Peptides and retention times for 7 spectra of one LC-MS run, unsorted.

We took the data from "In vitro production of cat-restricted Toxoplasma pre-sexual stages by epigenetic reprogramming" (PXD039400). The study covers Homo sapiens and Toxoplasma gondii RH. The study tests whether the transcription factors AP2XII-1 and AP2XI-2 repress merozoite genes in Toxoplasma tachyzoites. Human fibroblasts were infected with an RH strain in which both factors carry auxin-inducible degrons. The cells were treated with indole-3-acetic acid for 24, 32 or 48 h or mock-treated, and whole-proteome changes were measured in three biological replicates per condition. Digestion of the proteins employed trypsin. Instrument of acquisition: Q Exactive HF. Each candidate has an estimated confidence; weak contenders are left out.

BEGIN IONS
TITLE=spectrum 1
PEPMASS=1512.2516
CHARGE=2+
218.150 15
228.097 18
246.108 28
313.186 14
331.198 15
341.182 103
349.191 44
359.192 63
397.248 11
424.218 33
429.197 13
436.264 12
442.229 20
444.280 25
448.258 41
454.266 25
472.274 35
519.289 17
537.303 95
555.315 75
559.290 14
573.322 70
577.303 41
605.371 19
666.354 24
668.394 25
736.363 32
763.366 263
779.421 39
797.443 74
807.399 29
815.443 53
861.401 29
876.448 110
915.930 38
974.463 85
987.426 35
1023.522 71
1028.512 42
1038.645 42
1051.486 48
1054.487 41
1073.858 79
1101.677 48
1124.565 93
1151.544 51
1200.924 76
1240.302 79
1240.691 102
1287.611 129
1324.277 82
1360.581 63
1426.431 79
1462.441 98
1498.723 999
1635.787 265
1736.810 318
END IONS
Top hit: SASLITLEC[+57.0215]ALQTHPNYTFIGEEVMAK (prob. 99%)
Matched peaks: 218.150 is y2, 349.191 is y3, 448.258 is y4, 577.303 is y5, 763.366 is y7, 876.448 is y8, 1023.522 is y9, 1124.565 is y10, 1287.611 is y11, 1498.723 is y13, 1635.787 is y14, 1736.810 is y15, 246.108 is b3, 359.192 is b4, 472.274 is b5, 573.322 is b6, 815.443 is b8, 559.290 is y5-H2O, 228.097 is b3-H2O, 341.182 is b4-H2O, 454.266 is b5-H2O, 555.315 is b6-H2O, 668.394 is b7-H2O, 797.443 is b8-H2O, 1028.512 is b10-H2O, 331.198 is a4, 444.280 is a5, 313.186 is int ALQ, 429.197 is int IGEE, 736.363 is int PNYTFI
Recorded at 286.5 min

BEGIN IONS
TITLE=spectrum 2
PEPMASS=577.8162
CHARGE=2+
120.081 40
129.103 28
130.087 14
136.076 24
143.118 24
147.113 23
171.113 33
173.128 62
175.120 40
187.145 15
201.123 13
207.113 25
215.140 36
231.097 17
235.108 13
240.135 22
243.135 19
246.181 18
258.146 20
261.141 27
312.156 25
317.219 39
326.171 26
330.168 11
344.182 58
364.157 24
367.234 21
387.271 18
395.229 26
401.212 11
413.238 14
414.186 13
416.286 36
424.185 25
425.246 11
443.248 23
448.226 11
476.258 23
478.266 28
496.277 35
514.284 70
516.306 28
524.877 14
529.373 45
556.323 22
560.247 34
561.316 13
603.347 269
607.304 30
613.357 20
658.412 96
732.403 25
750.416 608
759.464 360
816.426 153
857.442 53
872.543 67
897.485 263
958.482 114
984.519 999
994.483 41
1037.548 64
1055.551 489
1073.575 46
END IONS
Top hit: VASFFSEIVR (prob. 99%)
Matched peaks: 175.120 is y1, 387.271 is y3, 603.347 is y5, 750.416 is y6, 897.485 is y7, 984.519 is y8, 1055.551 is y9, 171.113 is b2, 258.146 is b3, 732.403 is y6-H2O, 1037.548 is y9-H2O, 240.135 is b3-H2O, 143.118 is a2, 207.113 is int SF-CO, 215.140 is int EI-CO, 235.108 is int SF, 243.135 is int EI, 312.156 is int SEI-H2O, 330.168 is int SEI, 120.081 is imm. F
Recorded at 184.1 min

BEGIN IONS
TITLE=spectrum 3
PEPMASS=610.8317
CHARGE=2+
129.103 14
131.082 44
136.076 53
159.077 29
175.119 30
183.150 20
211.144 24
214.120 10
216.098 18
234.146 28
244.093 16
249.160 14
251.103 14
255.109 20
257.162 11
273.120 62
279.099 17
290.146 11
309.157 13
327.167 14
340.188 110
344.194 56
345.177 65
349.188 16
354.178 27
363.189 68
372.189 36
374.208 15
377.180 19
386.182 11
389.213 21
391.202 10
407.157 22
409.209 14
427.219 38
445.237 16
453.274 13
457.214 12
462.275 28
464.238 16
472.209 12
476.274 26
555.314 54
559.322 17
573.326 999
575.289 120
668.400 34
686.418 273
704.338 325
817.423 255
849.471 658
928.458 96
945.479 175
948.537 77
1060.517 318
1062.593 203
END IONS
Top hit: SAGGVYLPIESK (prob. 99%)
Matched peaks: 234.146 is y2, 363.189 is y3, 476.274 is y4, 573.326 is y5, 686.418 is y6, 849.471 is y7, 948.537 is y8, 1062.593 is y10, 159.077 is b2, 216.098 is b3, 273.120 is b4, 372.189 is b5, 129.103 is y1-H2O, 345.177 is y3-H2O, 555.314 is y5-H2O, 668.400 is y6-H2O, 255.109 is b4-H2O, 354.178 is b5-H2O, 131.082 is a2, 344.194 is a5, 183.150 is int LP-CO, 211.144 is int LP, 214.120 is int GGV, 340.188 is int PIE, 374.208 is int YLP, 377.180 is int GGVY, 427.219 is int PIES, 453.274 is int LPIE, 136.076 is imm. Y
Recorded at 88.7 min

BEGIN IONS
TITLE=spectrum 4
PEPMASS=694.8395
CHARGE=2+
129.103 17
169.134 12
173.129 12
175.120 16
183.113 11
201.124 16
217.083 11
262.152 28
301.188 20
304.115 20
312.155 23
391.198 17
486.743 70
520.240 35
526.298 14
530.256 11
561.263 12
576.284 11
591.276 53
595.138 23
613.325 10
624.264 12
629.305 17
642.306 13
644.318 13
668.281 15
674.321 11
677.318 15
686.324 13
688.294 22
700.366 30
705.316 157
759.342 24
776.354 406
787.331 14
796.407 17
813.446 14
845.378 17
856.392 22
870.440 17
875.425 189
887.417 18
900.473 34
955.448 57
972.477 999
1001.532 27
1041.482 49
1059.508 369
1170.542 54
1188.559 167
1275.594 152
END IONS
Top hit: LSESPVANAEESR (prob. 99%)
Matched peaks: 175.120 is y1, 262.152 is y2, 391.198 is y3, 520.240 is y4, 591.276 is y5, 705.316 is y6, 776.354 is y7, 875.425 is y8, 972.477 is y9, 486.743 is y9^2, 1059.508 is y10, 530.256 is y10^2, 1188.559 is y11, 1275.594 is y12, 201.124 is b2, 613.325 is b6, 688.294 is y6-NH3, 955.448 is y9-NH3, 1170.542 is y11-H2O, 183.113 is b2-H2O, 312.155 is b3-H2O, 173.129 is a2, 686.324 is prec-NH3^2, 217.083 is int SE, 304.115 is int SES
Recorded at 50.0 min

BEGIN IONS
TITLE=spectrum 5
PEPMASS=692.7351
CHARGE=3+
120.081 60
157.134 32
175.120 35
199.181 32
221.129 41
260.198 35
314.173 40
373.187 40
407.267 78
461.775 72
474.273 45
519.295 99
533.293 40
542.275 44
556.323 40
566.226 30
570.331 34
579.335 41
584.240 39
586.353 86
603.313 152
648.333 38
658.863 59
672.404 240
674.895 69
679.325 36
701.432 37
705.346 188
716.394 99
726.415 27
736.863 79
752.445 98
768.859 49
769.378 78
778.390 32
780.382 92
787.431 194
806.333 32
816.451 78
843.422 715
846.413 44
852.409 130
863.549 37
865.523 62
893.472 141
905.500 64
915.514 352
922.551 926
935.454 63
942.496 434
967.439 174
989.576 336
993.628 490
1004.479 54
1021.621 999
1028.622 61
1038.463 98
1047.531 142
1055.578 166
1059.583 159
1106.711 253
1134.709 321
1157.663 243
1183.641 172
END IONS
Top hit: SALQRPVLGVLVGDTYFIK (prob. 99%)
Matched peaks: 260.198 is y2, 407.267 is y3, 570.331 is y4, 843.422 is y7, 942.496 is y8, 1055.578 is y9, 556.323 is b5, 752.445 is b7, 865.523 is b8, 922.551 is b9, 461.775 is b9^2, 1021.621 is b10, 1134.709 is b11, 769.378 is y6-NH3, 993.628 is a10, 1106.711 is a11, 120.081 is imm. F
Recorded at 247.6 min

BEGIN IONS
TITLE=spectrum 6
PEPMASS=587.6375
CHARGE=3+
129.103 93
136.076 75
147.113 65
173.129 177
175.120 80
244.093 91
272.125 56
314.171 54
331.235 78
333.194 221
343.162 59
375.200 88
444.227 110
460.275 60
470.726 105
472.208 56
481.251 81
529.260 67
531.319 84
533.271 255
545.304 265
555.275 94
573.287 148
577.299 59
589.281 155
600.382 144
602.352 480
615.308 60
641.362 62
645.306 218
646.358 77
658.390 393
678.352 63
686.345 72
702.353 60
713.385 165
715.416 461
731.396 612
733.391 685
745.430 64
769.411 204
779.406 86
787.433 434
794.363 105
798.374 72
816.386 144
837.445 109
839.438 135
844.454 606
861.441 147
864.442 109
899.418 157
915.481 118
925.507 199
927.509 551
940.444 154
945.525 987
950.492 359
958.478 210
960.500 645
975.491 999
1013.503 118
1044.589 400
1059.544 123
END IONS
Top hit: DQTEDKVTLEAAEAIK (prob. 99%)
Matched peaks: 147.113 is y1, 331.235 is y3, 460.275 is y4, 531.319 is y5, 602.352 is y6, 731.396 is y7, 945.525 is y9, 1044.589 is y10, 244.093 is b2, 129.103 is y1-H2O, 713.385 is y7-H2O, 927.509 is y9-H2O, 798.374 is b7-H2O, 899.418 is b8-H2O, 272.125 is int EAA, 314.171 is int LEA, 343.162 is int AAEA
Likely interfering peptide: SLNQSLAEWK, 2+, precursor 588.31. Ions: 333.194 is y2, 533.271 is y4, 646.358 is y5, 733.391 is y6, 975.491 is y8
Recorded at 86.5 min

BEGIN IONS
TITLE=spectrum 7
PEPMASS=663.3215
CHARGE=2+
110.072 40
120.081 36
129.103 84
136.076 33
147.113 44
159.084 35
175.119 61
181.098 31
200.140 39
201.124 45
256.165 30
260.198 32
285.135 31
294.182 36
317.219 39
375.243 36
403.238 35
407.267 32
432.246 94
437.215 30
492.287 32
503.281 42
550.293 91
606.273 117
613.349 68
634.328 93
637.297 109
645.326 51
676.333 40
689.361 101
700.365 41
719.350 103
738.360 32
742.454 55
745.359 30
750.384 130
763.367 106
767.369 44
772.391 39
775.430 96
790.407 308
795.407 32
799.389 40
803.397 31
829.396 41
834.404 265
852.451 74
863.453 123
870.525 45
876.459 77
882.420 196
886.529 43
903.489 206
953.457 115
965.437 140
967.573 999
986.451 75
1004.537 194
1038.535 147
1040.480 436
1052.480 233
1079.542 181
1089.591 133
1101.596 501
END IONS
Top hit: VWSAYLAAEC[+57.0215]R (prob. 99%)
Matched peaks: 175.119 is y1, 606.273 is y5, 719.350 is y6, 882.420 is y7, 953.457 is y8, 1040.480 is y9, 136.076 is imm. Y
Recorded at 93.4 min